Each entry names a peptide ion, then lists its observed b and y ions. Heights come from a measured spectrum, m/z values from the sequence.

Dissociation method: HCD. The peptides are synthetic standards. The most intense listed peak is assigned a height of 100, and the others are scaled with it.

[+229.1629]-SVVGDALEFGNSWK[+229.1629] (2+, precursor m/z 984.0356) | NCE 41
317.202 91 b1
376.276 53 y1
416.271 79 b2
515.339 34 b3
562.355 27 y2
572.361 12 b4
649.387 22 y3
687.387 100 b5
758.425 42 b6
763.430 8 y4
820.451 18 y5
871.509 21 b7
967.520 17 y6
1000.551 23 b8
1096.562 8 y7
1147.620 5 b9
1204.641 3 b10
1209.646 4 y8
1280.684 6 y9
1318.684 4 b11
1395.711 1 y10
1405.716 1 b12
1452.732 3 y11
1551.800 2 y12

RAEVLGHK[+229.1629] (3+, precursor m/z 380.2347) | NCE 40
228.146 14 b2
257.171 29 y2++
285.682 4 y3++
342.224 3 y4++
357.188 100 b3
376.276 96 y1
456.257 34 b4
513.335 8 y2
569.341 9 b5
570.356 16 y3
626.362 15 b6

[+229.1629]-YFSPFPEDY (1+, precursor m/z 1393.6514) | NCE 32
182.081 1 y1
297.108 1 y2
393.234 48 b1
426.151 1 y3
523.203 52 y4
540.302 62 b2
627.334 100 b3
670.272 8 y5
724.387 6 b4
767.325 11 y6
854.357 6 y7
871.455 73 b5
968.508 1 b6
1097.551 10 b7
1212.578 30 b8

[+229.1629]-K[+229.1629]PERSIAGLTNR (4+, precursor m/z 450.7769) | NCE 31
175.119 75 y1
294.218 62 b1++
323.880 38 b4+++
352.890 12 b5+++
390.210 38 y3
407.265 25 b3++
433.271 38 b8+++
470.966 50 b9+++
494.288 25 y9++
503.294 12 y4
504.648 38 b10+++
542.663 62 b11+++
560.315 75 y5
607.336 100 y11++
631.352 75 y6
649.403 25 b8++
705.945 12 b9++
744.436 25 y7
756.469 12 b10++
831.468 25 y8

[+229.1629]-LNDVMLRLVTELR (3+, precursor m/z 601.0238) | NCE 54
175.119 55 y1
288.203 39 y2
343.254 17 b1
417.246 3 y3
457.297 18 b2
518.293 6 y4
536.313 7 b7++
572.324 100 b3
592.855 1 b8++
617.362 6 y5
671.393 20 b4
730.446 6 y6
802.433 13 b5
915.517 5 b6

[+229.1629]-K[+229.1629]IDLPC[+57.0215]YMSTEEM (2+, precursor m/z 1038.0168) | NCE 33
150.058 12 y1
279.101 7 y2
408.144 3 y3
509.191 2 y4
587.428 21 b1
593.357 85 b6++
596.223 2 y5
674.889 97 b7++
700.512 10 b2
727.264 1 y6
740.409 66 b8++
783.925 38 b9++
815.539 100 b3
834.449 11 b10++
898.970 23 b11++
928.623 44 b4
963.491 17 b12++
1025.676 2 b5
1147.410 4 y9
1185.707 9 b6
1260.495 2 y10
1348.770 10 b7
1479.810 7 b8
1566.842 3 b9

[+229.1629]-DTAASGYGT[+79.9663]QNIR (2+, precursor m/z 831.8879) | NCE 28
175.119 52 y1
288.203 16 y2
345.197 50 b1
402.246 14 y3
446.245 15 b2
517.282 33 b3
530.305 100 y4
588.319 32 b4
675.351 23 b5
732.373 15 b6
895.436 26 b7
952.457 12 b8
1318.579 16 y12

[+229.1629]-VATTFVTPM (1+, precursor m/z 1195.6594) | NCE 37
247.111 12 y2
329.239 55 b1
348.159 2 y3
400.276 53 b2
501.323 62 b3
602.371 100 b4
749.440 95 b5
848.508 44 b6
949.556 10 b7

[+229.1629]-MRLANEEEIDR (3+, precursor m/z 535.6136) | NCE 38
175.119 98 y1
259.160 8 b2++
290.146 6 y2
361.211 2 b1
403.230 14 y3
408.242 5 b5++
472.763 13 b6++
532.273 18 y4
537.284 23 b7++
601.805 52 b8++
658.348 13 b9++
661.315 13 y5
715.861 100 b10++
790.358 5 y6
904.401 5 y7
975.438 3 y8
1088.522 2 y9
1202.604 3 b8

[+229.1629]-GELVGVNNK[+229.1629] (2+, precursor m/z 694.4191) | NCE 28
287.192 16 b1
376.276 80 y1
416.234 71 b2
490.319 23 y2
529.318 77 b3
604.362 65 y3
628.387 93 b4
703.430 23 y4
760.451 100 y5
784.477 33 b6
859.520 45 y6
898.520 20 b7
972.604 23 y7
1012.562 10 b8